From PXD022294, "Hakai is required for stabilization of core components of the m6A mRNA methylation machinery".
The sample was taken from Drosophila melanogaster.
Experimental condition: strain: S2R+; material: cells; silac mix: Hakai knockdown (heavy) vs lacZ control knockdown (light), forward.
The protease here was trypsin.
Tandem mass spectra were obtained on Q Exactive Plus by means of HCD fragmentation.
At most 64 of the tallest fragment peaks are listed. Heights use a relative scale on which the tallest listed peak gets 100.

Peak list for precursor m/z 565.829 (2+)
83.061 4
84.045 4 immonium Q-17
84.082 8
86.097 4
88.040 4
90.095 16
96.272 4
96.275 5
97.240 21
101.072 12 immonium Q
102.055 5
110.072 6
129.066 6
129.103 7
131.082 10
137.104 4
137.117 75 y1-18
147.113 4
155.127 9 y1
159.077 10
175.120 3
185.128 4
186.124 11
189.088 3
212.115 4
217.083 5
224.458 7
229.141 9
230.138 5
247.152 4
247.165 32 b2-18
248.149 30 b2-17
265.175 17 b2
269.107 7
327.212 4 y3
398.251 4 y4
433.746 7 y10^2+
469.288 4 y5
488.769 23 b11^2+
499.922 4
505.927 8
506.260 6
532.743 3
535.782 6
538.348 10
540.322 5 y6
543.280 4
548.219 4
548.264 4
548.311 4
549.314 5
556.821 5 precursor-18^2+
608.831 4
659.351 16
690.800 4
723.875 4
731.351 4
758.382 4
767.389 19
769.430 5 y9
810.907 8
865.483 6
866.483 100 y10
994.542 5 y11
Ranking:
- K[+8.0142]QPSAAAAAATK[+8.0142] (confidence 0.99)
Monoisotopic mass: 1129.6426 Da; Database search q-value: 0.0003; Species: Drosophila melanogaster; Residues whose order the peaks leave open: S4-A6, A10-T11